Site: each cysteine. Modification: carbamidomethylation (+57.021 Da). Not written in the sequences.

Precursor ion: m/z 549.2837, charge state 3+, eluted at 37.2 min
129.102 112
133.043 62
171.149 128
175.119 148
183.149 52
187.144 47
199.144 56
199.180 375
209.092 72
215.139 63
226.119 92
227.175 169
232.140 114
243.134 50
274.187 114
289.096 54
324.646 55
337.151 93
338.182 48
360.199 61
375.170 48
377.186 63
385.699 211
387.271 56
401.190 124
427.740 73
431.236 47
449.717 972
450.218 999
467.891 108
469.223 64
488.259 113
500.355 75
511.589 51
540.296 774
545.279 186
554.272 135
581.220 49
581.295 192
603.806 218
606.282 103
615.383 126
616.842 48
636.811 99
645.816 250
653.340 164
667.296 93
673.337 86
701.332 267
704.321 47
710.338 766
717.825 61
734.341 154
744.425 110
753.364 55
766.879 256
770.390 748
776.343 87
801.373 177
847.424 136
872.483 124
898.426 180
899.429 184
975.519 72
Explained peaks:
- y1, 175.119
- y2, 338.182
- y3, 469.223
- y4, 606.282
- y5, 734.341
- y6, 847.424
- y7, 975.519
- y7++, 488.259
- y9++, 581.295
- y10++, 645.816
- y11++, 710.338
- y12++, 766.879
- y12+++, 511.589
- b2, 227.175
- y10-H2O++, 636.811
- y11-H2O++, 701.332
- a2, 199.180
Putative IDs: {"LLEEGEKIQHMYR": 0.99}
Molecular formula: C72H116N20O22S | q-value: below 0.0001 | Protein: WD repeat and FYVE domain-containing protein 3 (WDFY3, Q8IZQ1) | Organism: Homo sapiens | Precursor neutral mass: 1644.829 Da | Residues the ladder does not order: G5-E6

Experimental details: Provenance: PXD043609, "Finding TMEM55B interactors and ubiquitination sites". The sample originates from Homo sapiens. The study asks how the lysosomal protein TMEM55B coordinates cellular responses to oxidative stress. GFP-tagged TMEM55B (wild type or the PPXY-motif mutant P66A) was immunoprecipitated from U2OS cells treated with or without sodium arsenite, and the interactors and ubiquitination sites of TMEM55B were identified by mass spectrometry. Sample details: strain: U2OS; material: cells; genotype: overexpression of TMEM55B-GFP; extract: GFP immunoprecipitation, gel bands. The proteins underwent trypsin digestion. Instrument: Orbitrap Fusion Lumos, HCD.